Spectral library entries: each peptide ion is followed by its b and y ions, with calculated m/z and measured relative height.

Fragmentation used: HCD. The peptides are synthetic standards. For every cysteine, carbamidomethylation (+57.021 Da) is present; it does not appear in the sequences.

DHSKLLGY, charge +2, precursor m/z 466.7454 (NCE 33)
(751.410 500) [b7+]
(694.388 1200) [b6+]
(680.398 2600) [y6+]
(593.366 500) [y5+]
(581.304 2400) [b5+]
(468.220 1700) [b4+]
(465.271 300) [y4+]
(409.232 2800) [y7++]
(376.208 600) [b7++]
(352.187 500) [y3+]
(347.698 800) [b6++]
(340.125 1500) [b3+]
(291.156 400) [b5++]
(253.093 10000) [b2+]
(239.103 6401) [y2+]
(182.081 6602) [y1+]

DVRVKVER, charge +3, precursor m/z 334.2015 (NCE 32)
(630.393 1000) [y5+]
(598.367 1400) [b5+]
(531.325 2000) [y4+]
(470.272 900) [b4+]
(443.285 2300) [y7++]
(403.230 10000) [y3+]
(393.751 4299) [y6++]
(371.204 5698) [b3+]
(349.221 100) [b6++]
(315.700 200) [y5++]
(304.162 7100) [y2+]
(266.166 500) [y4++]
(215.103 600) [b2+]
(202.119 400) [y3++]
(186.106 400) [b3++]
(175.119 6899) [y1+]

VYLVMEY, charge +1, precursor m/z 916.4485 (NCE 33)
(606.332 200) [b5+]
(475.292 1200) [b4+]
(442.164 500) [y3+]
(376.223 9600) [b3+]
(311.124 500) [y2+]
(263.139 10000) [b2+]
(182.081 200) [y1+]

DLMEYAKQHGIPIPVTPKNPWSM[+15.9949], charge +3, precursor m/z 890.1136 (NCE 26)
(1382.714 1071) [y12+]
(1286.620 3215) [b11+]
(1208.628 714) [b21++]
(1172.577 7856) [y10+]
(1155.091 357) [y20++]
(1090.570 714) [y19++]
(1075.524 357) [y9+]
(1067.062 714) [b19++]
(1009.038 357) [y18++]
(976.456 2142) [y8+]
(973.519 357) [y17++]
(897.466 1071) [b16++]
(875.408 3215) [y7+]
(846.943 714) [b15++]
(797.408 714) [b14++]
(748.882 9644) [b13++]
(723.302 714) [b6+]
(692.340 4285) [b12++]
(691.860 3215) [y12++]
(652.265 714) [b5+]
(643.814 6069) [b11++]
(587.271 7144) [b10++]
(586.792 10000) [y10++]
(558.761 357) [b9++]
(536.217 1428) [y4+]
(489.201 1428) [b4+]
(360.159 1071) [b3+]
(253.085 1428) [y2+]
(229.118 1786) [b2+]
(166.053 714) [y1+]

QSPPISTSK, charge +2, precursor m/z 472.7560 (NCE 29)
(816.446 500) [y8+]
(729.414 7998) [y7+]
(632.361 4600) [y6+]
(535.309 600) [y5+]
(422.225 1899) [y4+]
(365.211 10000) [y7++]
(335.193 500) [y3+]
(316.684 600) [y6++]
(234.145 600) [y2+]
(216.098 1300) [b2+]
(147.113 300) [y1+]